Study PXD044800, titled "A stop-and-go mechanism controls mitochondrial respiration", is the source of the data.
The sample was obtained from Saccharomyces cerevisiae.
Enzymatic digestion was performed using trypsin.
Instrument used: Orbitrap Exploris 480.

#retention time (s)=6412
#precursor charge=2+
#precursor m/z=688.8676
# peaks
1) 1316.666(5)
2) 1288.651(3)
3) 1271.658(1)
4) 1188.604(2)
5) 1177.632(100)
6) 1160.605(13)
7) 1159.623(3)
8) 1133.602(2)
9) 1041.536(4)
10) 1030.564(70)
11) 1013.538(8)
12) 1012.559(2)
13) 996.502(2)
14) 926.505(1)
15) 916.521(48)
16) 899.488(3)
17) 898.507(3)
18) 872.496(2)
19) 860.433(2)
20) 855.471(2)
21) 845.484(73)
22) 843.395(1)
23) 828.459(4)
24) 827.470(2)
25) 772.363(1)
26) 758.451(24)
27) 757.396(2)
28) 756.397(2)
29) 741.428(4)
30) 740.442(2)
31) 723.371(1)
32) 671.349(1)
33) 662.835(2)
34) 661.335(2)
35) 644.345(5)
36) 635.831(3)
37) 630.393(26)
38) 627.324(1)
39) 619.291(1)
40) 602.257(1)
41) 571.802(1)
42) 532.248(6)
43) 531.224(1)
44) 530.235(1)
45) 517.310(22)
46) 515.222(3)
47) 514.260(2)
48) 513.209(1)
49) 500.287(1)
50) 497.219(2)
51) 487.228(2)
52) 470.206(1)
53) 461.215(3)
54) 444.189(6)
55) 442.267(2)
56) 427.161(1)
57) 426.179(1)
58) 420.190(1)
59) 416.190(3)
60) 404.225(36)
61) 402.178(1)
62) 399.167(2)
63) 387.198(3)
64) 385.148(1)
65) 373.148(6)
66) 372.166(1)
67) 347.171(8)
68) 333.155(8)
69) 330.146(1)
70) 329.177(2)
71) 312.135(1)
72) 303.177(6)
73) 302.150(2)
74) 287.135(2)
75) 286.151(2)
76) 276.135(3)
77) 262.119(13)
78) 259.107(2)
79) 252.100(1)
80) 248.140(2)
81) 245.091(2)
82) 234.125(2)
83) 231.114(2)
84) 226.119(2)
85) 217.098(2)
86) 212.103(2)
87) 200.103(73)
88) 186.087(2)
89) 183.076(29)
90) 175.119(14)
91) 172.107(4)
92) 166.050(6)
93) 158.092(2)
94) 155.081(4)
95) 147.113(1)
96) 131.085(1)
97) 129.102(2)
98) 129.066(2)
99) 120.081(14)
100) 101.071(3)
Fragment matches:
m/z 175.12: y1
m/z 303.18: y2
m/z 404.23: y3
m/z 517.31: y4
m/z 630.39: y5
m/z 758.45: y6
m/z 845.48: y7
m/z 916.52: y8
m/z 1030.56: y9
m/z 1177.63: y10
m/z 200.10: b2
m/z 347.17: b3
m/z 461.22: b4
m/z 532.25: b5
m/z 860.43: b8
m/z 158.09: y1-NH3
m/z 286.15: y2-NH3
m/z 387.20: y3-NH3
m/z 500.29: y4-NH3
m/z 740.44: y6-H2O
m/z 741.43: y6-NH3
m/z 827.47: y7-H2O
m/z 828.46: y7-NH3
m/z 898.51: y8-H2O
m/z 899.49: y8-NH3
m/z 1012.56: y9-H2O
m/z 1013.54: y9-NH3
m/z 1159.62: y10-H2O
m/z 1160.61: y10-NH3
m/z 644.35: y11-H2O(2+)
m/z 183.08: b2-NH3
m/z 330.15: b3-NH3
m/z 444.19: b4-NH3
m/z 515.22: b5-NH3
m/z 602.26: b6-NH3
m/z 843.40: b8-NH3
m/z 172.11: a2
m/z 186.09: NA internal
m/z 234.13: FN-CO internal
m/z 248.14: QF-CO internal
m/z 262.12: FN internal
m/z 276.14: QF internal
m/z 287.14: ASQ internal
m/z 333.16: FNA internal
m/z 420.19: FNAS internal
m/z 442.27: SQLI internal
m/z 101.07: imm(Q)
m/z 120.08: imm(F)
Best hit: AQFNASQLITQR
Estimated confidence: 99%
Theoretical neutral mass: 1375.7208 Da; Mass error: -0.1 ppm; Matched intensity: 87%; Cleavages seen: 10 of 11; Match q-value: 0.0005; Protein match: Prohibitin-2 (PHB2, P50085); Location: 163-174; Stretches of unproven order: A1-Q2